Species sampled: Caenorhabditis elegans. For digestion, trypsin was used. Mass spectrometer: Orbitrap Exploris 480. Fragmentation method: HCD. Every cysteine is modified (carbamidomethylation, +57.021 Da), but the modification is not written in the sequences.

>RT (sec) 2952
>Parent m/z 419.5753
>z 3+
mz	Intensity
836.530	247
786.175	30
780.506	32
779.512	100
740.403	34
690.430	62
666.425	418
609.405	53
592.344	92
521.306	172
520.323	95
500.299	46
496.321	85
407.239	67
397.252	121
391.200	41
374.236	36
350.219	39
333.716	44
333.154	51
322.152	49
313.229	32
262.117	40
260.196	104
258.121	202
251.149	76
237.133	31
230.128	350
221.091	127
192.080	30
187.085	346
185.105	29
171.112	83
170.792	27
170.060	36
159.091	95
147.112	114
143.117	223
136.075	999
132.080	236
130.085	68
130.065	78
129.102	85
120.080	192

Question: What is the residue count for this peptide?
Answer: The peptide is 11 residues long.

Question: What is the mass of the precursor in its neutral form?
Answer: Neutral mass: 1255.704 Da; formula: (m/z − 1.00728) × 3.

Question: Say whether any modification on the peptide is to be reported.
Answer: No.

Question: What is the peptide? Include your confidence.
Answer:
- AWYGLGLVHLK 99%

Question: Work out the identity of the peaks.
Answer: 147.11 (y(1)), 260.20 (y(2)), 397.25 (y(3)), 496.32 (y(4)), 609.41 (y(5)), 666.43 (y(6)), 333.72 (y(6)^2+), 779.51 (y(7)), 836.53 (y(8)), 500.30 (y(9)^2+), 258.12 (b(2)), 129.10 (y(1)-18), 130.09 (y(1)-17), 230.13 (a(2)), 143.12 (internal GL-28), 171.11 (internal GL), 221.09 (internal YG), 237.13 (internal VH), 251.15 (internal HL), 350.22 (internal LVH), 407.24 (internal GLVH), 136.08 (Imm-Y), 159.09 (Imm-W)

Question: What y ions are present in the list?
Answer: y1, y2, y3, y4, y5, y6, y7, y8 and y9.